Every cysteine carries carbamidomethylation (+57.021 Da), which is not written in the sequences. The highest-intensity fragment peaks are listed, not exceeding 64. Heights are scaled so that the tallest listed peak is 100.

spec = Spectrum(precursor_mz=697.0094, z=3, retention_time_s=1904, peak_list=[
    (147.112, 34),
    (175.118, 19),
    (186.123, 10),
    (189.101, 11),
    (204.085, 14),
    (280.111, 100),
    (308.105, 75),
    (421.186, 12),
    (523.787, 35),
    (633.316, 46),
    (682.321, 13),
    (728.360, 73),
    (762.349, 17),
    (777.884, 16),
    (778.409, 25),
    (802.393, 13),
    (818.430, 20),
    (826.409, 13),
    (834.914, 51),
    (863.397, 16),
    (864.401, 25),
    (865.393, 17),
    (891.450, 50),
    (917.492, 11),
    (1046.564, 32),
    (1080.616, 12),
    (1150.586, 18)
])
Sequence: CFLNVGQSEHVGKPSSTNK - near certain, 99%
Chemical formula: C88H141N27O30S
Monoisotopic mass: 2088.0058 Da
Share of listed intensity explained: 69%
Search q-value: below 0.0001
Protein: Protein kintoun (A0A7M7G7D8)
Neutral mass: 2088.006 Da
What each peak is: 147.112 -> y1, 186.123 -> int GK, 280.111 -> a2, 308.105 -> b2, 421.186 -> b3, 633.316 -> y6, 728.360 -> y14++, 777.884 -> y15++, 818.430 -> y8, 826.409 -> y16-NH3++, 834.914 -> y16++, 864.401 -> b16++, 891.450 -> y17++, 917.492 -> y9

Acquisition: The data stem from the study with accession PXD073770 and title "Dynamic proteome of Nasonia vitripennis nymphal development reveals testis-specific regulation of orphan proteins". The sample was sourced from Nasonia vitripennis. The digestion used trypsin. Run on Q Exactive HF.